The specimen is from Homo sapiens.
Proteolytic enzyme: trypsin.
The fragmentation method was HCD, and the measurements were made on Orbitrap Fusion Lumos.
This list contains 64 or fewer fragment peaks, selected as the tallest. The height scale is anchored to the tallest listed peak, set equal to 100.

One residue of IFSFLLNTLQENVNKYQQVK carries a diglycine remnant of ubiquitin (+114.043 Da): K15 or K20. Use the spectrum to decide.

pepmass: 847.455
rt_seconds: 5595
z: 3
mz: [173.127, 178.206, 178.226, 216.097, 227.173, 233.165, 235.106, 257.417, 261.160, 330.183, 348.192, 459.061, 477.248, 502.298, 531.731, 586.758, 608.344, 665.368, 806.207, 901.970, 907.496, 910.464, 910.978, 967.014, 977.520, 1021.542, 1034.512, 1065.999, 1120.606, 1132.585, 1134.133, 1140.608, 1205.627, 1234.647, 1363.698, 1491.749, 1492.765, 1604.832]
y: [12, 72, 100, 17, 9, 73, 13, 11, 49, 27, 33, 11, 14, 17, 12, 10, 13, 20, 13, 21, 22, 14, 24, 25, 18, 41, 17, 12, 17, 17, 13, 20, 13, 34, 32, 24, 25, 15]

The peptide is IFSFLLNTLQENVNK[GG]YQQVK; the site is K15. Evidence: y4 at 502.298 and y5 at 665.368. Fits K15. Does not fit K20.

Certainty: very high, 99%
Peak identities:
int. NT	216.097
int. LL	227.173
a2	233.165
int. FS	235.106
b2	261.160
b3-H2O	330.183
b3	348.192
b4-H2O	477.248
y4	502.298
b5	608.344
y5	665.368
y14-NH3²⁺	901.970
y6	907.496
y14²⁺	910.464
y15²⁺	967.014
y7	1021.542
y8	1120.606
y18²⁺	1140.608
y19-NH3²⁺	1205.627
y9	1234.647
y10	1363.698
y11	1491.749
y12	1604.832